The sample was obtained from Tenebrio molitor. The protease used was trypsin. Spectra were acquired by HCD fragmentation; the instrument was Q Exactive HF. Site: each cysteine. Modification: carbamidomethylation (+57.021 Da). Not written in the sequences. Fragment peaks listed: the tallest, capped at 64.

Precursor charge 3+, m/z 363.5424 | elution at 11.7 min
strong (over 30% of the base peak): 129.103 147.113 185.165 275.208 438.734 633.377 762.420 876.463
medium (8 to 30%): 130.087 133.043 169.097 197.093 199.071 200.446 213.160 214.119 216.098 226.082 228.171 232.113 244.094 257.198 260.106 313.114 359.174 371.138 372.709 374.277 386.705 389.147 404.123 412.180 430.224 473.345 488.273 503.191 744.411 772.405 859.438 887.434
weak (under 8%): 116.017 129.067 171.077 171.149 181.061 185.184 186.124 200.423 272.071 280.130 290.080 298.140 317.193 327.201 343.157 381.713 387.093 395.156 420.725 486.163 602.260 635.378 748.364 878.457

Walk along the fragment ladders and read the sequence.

The precursor ion (m/z 363.5424, charge 3+) has a neutral mass of 1087.605 Da.

Stepping through the y ions from the C-terminus, beginning from water plus a proton (19.018):
y1 147.113: +128.095 = K
y2 275.208: +128.095 = K
y3 374.277: +99.069 = V
y4 473.345: +99.068 = V
y5 633.377: +160.032 = C(+57.02)
y6 762.420: +129.043 = E
y7 876.463: +114.043 = N
Spacing between the final y ion and MH+: 212.15 = maybe L/I + V; order not shown

For the b series, read from the N-terminus and start from a proton (1.007):
b2 213.160: +212.153 = maybe L/I + V; order not shown
b3 327.201: +114.041 = N

Putting the steps together: {212.153}NECVVKK. This is not a full sequence.

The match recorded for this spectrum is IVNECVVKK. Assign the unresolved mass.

The gap of 212.153 is IV, calculated 212.152.
Peptide mass: 1087.606 Da (calculated).

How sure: 99%
Peak labels: y1-H2O = 129.103, y1-NH3 = 130.087, imm(C(cam)) = 133.043, y1 = 147.113, a2 = 185.165, internal VN-CO = 186.124, b2 = 213.160, internal VN = 214.119, internal NE-CO = 216.098, internal NE-H2O = 226.082, internal VK = 228.171, internal CV-CO = 232.113, internal NE = 244.094, y2-H2O = 257.198, internal CV = 260.106, internal EC-H2O = 272.071, y2 = 275.208, internal EC = 290.080, y5++ = 317.193, b3 = 327.201, internal CVV = 359.174, internal ECV-H2O = 371.138, y6-H2O++ = 372.709, y3 = 374.277, y6++ = 381.713, internal ECV = 389.147, internal NEC = 404.123, y7-NH3++ = 430.224, y7++ = 438.734, y4 = 473.345, y8++ = 488.273, internal VNEC = 503.191, y5 = 633.377, y6-H2O = 744.411, y6 = 762.420, y7-NH3 = 859.438, y7 = 876.463